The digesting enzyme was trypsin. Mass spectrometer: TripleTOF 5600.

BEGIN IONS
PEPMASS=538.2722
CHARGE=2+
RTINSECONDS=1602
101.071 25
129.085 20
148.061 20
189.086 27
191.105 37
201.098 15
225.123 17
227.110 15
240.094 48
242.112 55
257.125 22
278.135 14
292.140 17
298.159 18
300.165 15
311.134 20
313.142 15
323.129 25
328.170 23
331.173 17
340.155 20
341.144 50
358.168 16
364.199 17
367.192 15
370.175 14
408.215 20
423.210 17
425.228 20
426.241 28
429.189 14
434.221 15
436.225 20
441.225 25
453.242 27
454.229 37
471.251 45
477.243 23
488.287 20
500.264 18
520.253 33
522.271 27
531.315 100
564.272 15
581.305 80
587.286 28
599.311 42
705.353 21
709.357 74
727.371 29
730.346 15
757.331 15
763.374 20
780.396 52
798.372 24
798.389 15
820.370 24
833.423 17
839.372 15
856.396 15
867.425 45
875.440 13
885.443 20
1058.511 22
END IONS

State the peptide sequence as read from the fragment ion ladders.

Precursor: m/z 538.2722; charge: 2+; neutral mass: 1074.530 Da.

From a start of one proton (1.007), the b ions read from the N-terminal end:
b2 257.125: +256.118 = possibly Q + Q
b3 358.168: +101.043 = T
b4 471.251: +113.083 = L/I
b5 599.311: +128.060 = Q
b6 727.371: +128.060 = Q
b8 885.443: +158.072 = maybe A + S, or G + T; order not shown
The last b ion falls 172.08 short of MH+ minus water, which corresponds to maybe A + T; order not shown

Together the steps give <256.118>TLQQ<158.072><172.08>, with each open stretch written as its mass. L is written for L/I.

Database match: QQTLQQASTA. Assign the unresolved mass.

QQ accounts for the 256.118 gap (calc. 256.117).
AS accounts for the 158.072 gap (calc. 158.069).
TA accounts for the 172.08 gap (calc. 172.085).
Calculated mass 1074.531 Da; observed 1074.530 Da.

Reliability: 99%
Ion assignments: 581.31 [b5-H2O]; 709.36 [b6-H2O]; 780.40 [b7-H2O]; 341.14 [b3-NH3]; 240.09 [b2-NH3]; 867.43 [b8-H2O]; 471.25 [b4]; 599.31 [b5]; 191.11 [y2]; 454.23 [b4-NH3]; 727.37 [b6]; 587.29 [y6-H2O]; 453.24 [b4-H2O]; 189.09 [internal ST]; 101.07 [a1]; 257.13 [b2]; 885.44 [b8]; 358.17 [b3]; 278.14 [y3]